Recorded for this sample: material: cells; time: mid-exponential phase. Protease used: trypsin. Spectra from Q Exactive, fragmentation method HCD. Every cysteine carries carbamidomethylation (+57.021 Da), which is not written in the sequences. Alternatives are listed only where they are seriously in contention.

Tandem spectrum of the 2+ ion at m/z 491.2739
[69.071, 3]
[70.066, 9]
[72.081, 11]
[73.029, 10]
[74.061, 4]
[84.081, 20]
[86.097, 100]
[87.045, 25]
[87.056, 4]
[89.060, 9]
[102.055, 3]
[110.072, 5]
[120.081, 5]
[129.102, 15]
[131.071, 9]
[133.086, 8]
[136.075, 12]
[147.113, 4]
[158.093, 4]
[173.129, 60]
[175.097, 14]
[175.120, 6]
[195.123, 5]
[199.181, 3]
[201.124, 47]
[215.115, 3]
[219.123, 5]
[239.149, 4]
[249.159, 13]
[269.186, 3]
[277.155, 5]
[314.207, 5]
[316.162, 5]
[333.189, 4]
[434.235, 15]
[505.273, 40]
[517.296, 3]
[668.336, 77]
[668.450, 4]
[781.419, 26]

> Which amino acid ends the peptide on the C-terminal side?
R (arginine).

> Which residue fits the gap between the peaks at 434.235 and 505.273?
The residue matching the gap of 71.038 is alanine (A), residue mass 71.037.

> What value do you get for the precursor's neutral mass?
Neutral mass: 980.533 Da; formula: (m/z − 1.00728) × 2.

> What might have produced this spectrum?
SLIYATTGR [very strong, 99%]

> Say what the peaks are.
- 175.12: y1
- 333.19: y3
- 434.24: y4
- 505.27: y5
- 668.34: y6
- 781.42: y7
- 201.12: b2
- 314.21: b3
- 158.09: y1-NH3
- 215.12: y2-NH3
- 316.16: y3-NH3
- 173.13: a2
- 249.16: internal-IY-CO
- 277.16: internal-IY
- 74.06: Imm-T
- 86.10: Imm-L/I
- 136.08: Imm-Y

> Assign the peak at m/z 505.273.
m/z 505.273 is due to y5, that is, the last 5 residues (ATTGR), charge 1+.

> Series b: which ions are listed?
b2 and b3.

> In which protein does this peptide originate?
Ion-translocating oxidoreductase complex subunit C (rnfC, B0MDN1, Anaerostipes caccae), residues 239 to 247.